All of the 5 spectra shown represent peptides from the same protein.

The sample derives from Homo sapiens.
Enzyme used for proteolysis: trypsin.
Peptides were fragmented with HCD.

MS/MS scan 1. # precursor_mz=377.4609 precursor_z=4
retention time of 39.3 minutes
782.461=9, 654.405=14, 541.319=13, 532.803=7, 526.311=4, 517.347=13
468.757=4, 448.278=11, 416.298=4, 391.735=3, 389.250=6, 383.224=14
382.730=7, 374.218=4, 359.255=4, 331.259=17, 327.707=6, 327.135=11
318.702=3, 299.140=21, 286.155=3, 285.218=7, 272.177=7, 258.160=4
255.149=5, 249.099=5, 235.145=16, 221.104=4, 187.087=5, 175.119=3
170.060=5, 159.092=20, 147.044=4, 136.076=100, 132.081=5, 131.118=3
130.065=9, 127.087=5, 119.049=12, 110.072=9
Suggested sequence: YYVWLQHTLRK
Confidence: 99%
Matched peaks: {"Imm-H": 110.072, "Imm-Y": 136.076, "Imm-W": 159.092, "int(VW-CO)": 258.160, "int(VW)": 286.155, "a2": 299.140, "y5-H2O^2": 318.702, "b2": 327.135, "y5^2": 327.707, "y6-H2O^2": 382.730, "y6-NH3^2": 383.224, "y6^2": 391.735, "y3": 416.298, "y7^2": 448.278, "y4": 517.347, "y8-NH3^2": 532.803, "y8^2": 541.319, "y5": 654.405, "y6": 782.461}

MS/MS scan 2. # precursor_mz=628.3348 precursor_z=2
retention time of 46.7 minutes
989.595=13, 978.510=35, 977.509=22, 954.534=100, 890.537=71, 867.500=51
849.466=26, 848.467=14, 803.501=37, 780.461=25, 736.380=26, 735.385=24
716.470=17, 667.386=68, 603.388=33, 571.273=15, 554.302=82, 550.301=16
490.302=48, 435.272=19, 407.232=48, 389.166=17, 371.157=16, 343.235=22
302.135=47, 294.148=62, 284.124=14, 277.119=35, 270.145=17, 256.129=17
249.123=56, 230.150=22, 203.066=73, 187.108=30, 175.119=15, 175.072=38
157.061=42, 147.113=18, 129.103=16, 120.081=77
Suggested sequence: SDVSSLIFLM(+15.99)K
Confidence: 99%
Matched peaks: {"Imm-F": 120.081, "y1-H2O": 129.103, "y1": 147.113, "a2": 175.072, "int(VS)": 187.108, "b2": 203.066, "y2-CH4SO": 230.150, "y2-NH3": 277.119, "b3-H2O": 284.124, "y2": 294.148, "b3": 302.135, "y3-CH4SO": 343.235, "b4-H2O": 371.157, "b4": 389.166, "y3": 407.232, "y4-CH4SO": 490.302, "y4": 554.302, "b6-H2O": 571.273, "y5-CH4SO": 603.388, "y5": 667.386, "y6-CH4SO": 716.470, "y7-CH4SO": 803.501, "y7": 867.500, "y8-CH4SO": 890.537, "y8": 954.534}

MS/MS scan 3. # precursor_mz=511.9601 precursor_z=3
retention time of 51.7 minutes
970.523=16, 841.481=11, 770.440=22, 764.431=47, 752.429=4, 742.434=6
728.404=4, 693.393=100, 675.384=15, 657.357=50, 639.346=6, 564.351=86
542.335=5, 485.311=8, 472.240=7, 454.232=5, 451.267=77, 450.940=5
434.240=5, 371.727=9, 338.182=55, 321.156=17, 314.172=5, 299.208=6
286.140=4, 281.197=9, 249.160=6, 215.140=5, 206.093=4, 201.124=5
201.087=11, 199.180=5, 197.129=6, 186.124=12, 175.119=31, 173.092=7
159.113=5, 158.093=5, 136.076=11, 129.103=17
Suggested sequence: GKLSVGDLAELLYR
Confidence: 99%
Matched peaks: {"Imm-Y": 136.076, "y1-NH3": 158.093, "int(AE-CO)": 173.092, "y1": 175.119, "b2": 186.124, "int(AE)": 201.087, "int(LS)": 201.124, "b3-H2O": 281.197, "int(GDL)": 286.140, "b3": 299.208, "int(LAE)": 314.172, "y2-NH3": 321.156, "y2": 338.182, "y3-NH3": 434.240, "y3": 451.267, "b5": 485.311, "b6": 542.335, "y4": 564.351, "b7-H2O": 639.346, "b7": 657.357, "y5-H2O": 675.384, "y5": 693.393, "b8-H2O": 752.429, "y6": 764.431, "b8": 770.440, "b9": 841.481, "b10": 970.523}

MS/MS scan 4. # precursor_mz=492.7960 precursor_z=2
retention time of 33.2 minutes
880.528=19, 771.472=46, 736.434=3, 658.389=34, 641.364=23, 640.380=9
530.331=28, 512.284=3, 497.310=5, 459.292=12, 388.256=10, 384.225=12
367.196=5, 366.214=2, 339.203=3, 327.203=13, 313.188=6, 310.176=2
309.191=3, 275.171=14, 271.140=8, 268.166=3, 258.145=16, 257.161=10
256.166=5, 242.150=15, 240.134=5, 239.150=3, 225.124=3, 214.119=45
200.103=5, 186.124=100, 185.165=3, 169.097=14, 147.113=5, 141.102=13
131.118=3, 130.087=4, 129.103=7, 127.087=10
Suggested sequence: NVLQAAIQK
Confidence: 99%
Matched peaks: {"y1-H2O": 129.103, "y1-NH3": 130.087, "y1": 147.113, "a2": 186.124, "int(QA)": 200.103, "b2": 214.119, "int(LQ)": 242.150, "int(AAI)": 256.166, "y2-H2O": 257.161, "y2-NH3": 258.145, "int(QAA)": 271.140, "y2": 275.171, "b3-H2O": 309.191, "b3-NH3": 310.176, "int(LQA)": 313.188, "b3": 327.203, "int(LQAA)": 384.225, "y3": 388.256, "y4": 459.292, "y5": 530.331, "y6-NH3": 641.364, "y6": 658.389, "y7": 771.472}

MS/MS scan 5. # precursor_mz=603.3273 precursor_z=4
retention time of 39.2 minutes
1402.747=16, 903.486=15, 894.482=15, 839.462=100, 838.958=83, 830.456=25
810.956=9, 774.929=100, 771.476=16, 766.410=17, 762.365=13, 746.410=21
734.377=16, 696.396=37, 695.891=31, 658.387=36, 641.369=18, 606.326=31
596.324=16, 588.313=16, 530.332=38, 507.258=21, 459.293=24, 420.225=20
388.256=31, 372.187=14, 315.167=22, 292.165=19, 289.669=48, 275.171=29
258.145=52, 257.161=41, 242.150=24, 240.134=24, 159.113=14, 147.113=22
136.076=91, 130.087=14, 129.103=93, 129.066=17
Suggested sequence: YKQSVQGAGTSYRNVLQAAIQK
Confidence: 99%
Matched peaks: {"int(GA)": 129.066, "y1-H2O": 129.103, "y1-NH3": 130.087, "Imm-Y": 136.076, "y1": 147.113, "int(LQ)": 242.150, "y2-H2O": 257.161, "y2-NH3": 258.145, "y2": 275.171, "b2": 292.165, "int(QSV)": 315.167, "int(SVQG)": 372.187, "y3": 388.256, "b3": 420.225, "y4": 459.293, "b4": 507.258, "y5": 530.332, "b5-H2O": 588.313, "b5": 606.326, "y6-NH3": 641.369, "y6": 658.387, "y12^2": 695.891, "y12^2 iso1": 696.396, "b6": 734.377, "y13^2": 746.410, "b14-NH3^2": 762.365, "y14-NH3^2": 766.410, "y7": 771.476, "y14^2": 774.929, "y16-NH3^2": 830.456, "y16^2": 838.958, "y16^2 iso1": 839.462, "y17-NH3^2": 894.482}

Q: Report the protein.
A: CASP8 and FADD-like apoptosis regulator (CFLAR, O15519).

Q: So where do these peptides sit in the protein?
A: GKLSVGDLAELLYR (48-61), SDVSSLIFLMK (107-117), YKQSVQGAGTSYRNVLQAAIQK (171-192), NVLQAAIQK (184-192), YYVWLQHTLRK (463-473).

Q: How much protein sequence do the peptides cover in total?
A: 58/480 residues (12%).